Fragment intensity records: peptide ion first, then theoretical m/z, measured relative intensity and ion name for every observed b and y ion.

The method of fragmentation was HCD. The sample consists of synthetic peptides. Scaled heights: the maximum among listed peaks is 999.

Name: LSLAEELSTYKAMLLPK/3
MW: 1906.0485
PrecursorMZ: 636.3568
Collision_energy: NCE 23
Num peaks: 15
201.1234 372 b2
244.1656 117 y2
314.2074 53 b3
357.2496 32 y3
385.2445 85 b4
532.8123 21 y9++
576.3283 42 y10++
632.8703 53 y11++
672.4113 21 y6
697.3916 159 y12++
761.9129 489 y13++
797.4315 914 y14++
853.9735 999 y15++
897.4895 670 y16++
1151.6493 21 y10

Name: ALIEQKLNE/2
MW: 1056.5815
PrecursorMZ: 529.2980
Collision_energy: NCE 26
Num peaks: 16
148.0604 110 y1
185.1284 729 b2
262.1034 140 y2
298.2125 200 b3
380.6954 20 y6++
427.2551 70 b4
437.2375 569 y7++
503.2824 170 y4
555.3137 30 b5
631.3409 470 y5
683.4086 70 b6
760.3835 999 y6
796.4927 140 b7
873.4677 939 y7
910.5356 80 b8
986.5517 20 y8

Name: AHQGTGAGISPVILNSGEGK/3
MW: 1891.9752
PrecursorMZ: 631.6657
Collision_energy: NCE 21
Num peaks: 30
147.1128 30 y1
204.1343 50 y2
209.1033 30 b2
340.6592 20 b8++
390.1983 30 y4
397.2012 140 b9++
409.2243 30 y8++
440.7172 420 b10++
477.2303 60 y5
489.2436 90 b11++
507.2849 999 y10++
538.7778 190 b12++
550.8010 539 y11++
591.2733 250 y6
595.3198 210 b13++
623.2896 110 b7
651.8619 100 b14++
680.3110 250 b8
704.3574 320 y7
708.8834 30 b15++
752.3994 20 b16++
793.3951 400 b9
817.4414 280 y8
845.4314 40 b18++
880.4272 410 b10
916.5098 80 y9
1013.5626 539 y10
1076.5483 70 b12
1100.5946 180 y11
1189.6324 30 b13

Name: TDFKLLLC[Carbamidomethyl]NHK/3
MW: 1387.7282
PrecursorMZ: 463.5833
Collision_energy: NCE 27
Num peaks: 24
147.1128 70 y1
217.0819 400 b2
279.6263 60 y4++
284.1717 70 y2
303.1683 10 b5++
336.1683 120 y5++
359.7103 30 b6++
364.1503 30 b3
392.7104 40 y6++
398.2146 100 y3
449.2524 110 y7++
492.2453 40 b4
513.2999 290 y8++
558.2453 500 y4
586.8340 999 y9++
605.3293 140 b5
621.8186 30 b10++
644.3475 599 y10++
671.3293 360 y5
718.4134 160 b6
784.4134 200 y6
831.4974 20 b7
897.4975 240 y7
1025.5924 10 y8

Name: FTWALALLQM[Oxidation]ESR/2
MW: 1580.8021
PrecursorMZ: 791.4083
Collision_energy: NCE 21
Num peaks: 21
175.1190 121 y1
249.1234 61 b2
262.1510 121 y2
391.1936 91 y3
435.2027 61 b3
506.2398 303 b4
538.2290 182 y4
619.3239 212 b5
666.2875 787 y5
667.3503 121 y11++
690.3610 394 b6
779.3716 999 y6
803.4450 394 b7
892.4557 545 y7
916.5291 242 b8
963.4928 666 y8
1044.5876 61 b9
1076.5769 363 y9
1147.6140 121 y10
1320.6656 61 b11
1333.6932 61 y11

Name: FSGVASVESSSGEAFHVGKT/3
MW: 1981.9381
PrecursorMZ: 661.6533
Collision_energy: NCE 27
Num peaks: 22
235.1077 410 b2
292.1292 230 b3
305.1819 230 y3
391.1976 170 b4
404.2504 120 y4
462.2347 50 b5
541.3093 120 y5
560.2751 50 y11++
603.7911 150 y12++
668.3124 260 y13++
717.8466 260 y14++
761.3626 609 y15++
777.3777 120 b8
796.8812 999 y16++
846.4154 190 y17++
874.9261 829 y18++
918.4421 460 y19++
945.4789 110 y9
1032.5109 140 y10
1119.5430 130 y11
1206.5750 190 y12
1335.6176 130 y13

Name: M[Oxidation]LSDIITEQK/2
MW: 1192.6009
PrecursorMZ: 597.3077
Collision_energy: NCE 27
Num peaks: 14
147.1128 110 y1
261.1267 400 b2
275.1714 100 y2
348.1588 90 b3
404.2140 60 y3
463.1857 130 b4
505.2617 310 y4
576.2698 230 b5
618.3457 290 y5
689.3538 340 b6
731.4298 120 y6
846.4567 280 y7
933.4888 999 y8
1046.5729 110 y9

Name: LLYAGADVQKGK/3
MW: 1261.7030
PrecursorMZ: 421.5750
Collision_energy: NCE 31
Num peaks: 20
147.1128 70 y1
204.1343 250 y2
227.1754 500 b2
280.1818 60 y5++
332.2292 400 y3
337.6952 120 y6++
373.2138 170 y7++
390.2387 40 b3
401.7245 659 y8++
437.2431 749 y9++
460.2878 300 y4
518.7747 430 y10++
530.2953 20 b10++
559.3562 340 y5
575.3168 60 y11++
674.3832 400 y6
745.4203 150 y7
802.4418 999 y8
873.4789 549 y9
1036.5422 30 y10

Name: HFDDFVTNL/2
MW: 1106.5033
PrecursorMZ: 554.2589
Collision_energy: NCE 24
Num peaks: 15
132.1019 90 y1
246.1448 320 y2
285.1346 30 b2
331.6321 20 b5++
347.1925 220 y3
381.1663 170 b6++
400.1616 10 b3
431.6901 160 b7++
446.2609 10 y4
488.7116 20 b8++
515.1885 80 b4
662.2569 569 b5
761.3253 999 b6
862.3730 340 b7
976.4159 180 b8

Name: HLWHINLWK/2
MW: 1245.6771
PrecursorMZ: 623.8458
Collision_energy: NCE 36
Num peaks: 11
147.1128 490 y1
251.1503 999 b2
333.1921 340 y2
401.2114 919 b6++
437.2296 460 b3
457.7534 130 b7++
560.3191 190 y4
673.4032 200 y5
801.4155 390 b6
810.4621 360 y6
996.5414 450 y7

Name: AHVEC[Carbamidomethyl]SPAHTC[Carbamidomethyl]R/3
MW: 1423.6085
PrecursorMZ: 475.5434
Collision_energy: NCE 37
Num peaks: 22
175.1190 150 y1
209.1033 999 b2
287.1317 250 y4++
308.1717 210 b3
322.6503 40 y5++
335.1496 120 y2
371.1767 130 y6++
414.6927 60 y7++
436.1973 460 y3
437.2143 170 b4
494.7080 30 y8++
495.2165 40 b9++
559.2293 60 y9++
573.2562 490 y4
644.2933 250 y5
684.2770 80 b6
741.3461 639 y6
781.3298 30 b7
828.3781 290 y7
988.4088 190 y8
989.4258 90 b9
1117.4513 80 y9

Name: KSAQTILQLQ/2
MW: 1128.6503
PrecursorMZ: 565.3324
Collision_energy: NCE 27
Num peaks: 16
147.0764 999 y1
260.1605 809 y2
287.1714 10 b3
315.1845 40 b6++
371.7265 120 b7++
388.2191 100 y3
415.2299 60 b4
435.7558 160 b8++
492.2979 80 b9++
501.3031 110 y4
516.2776 60 b5
629.3617 380 b6
715.4349 30 y6
742.4457 330 b7
870.5043 769 b8
983.5884 529 b9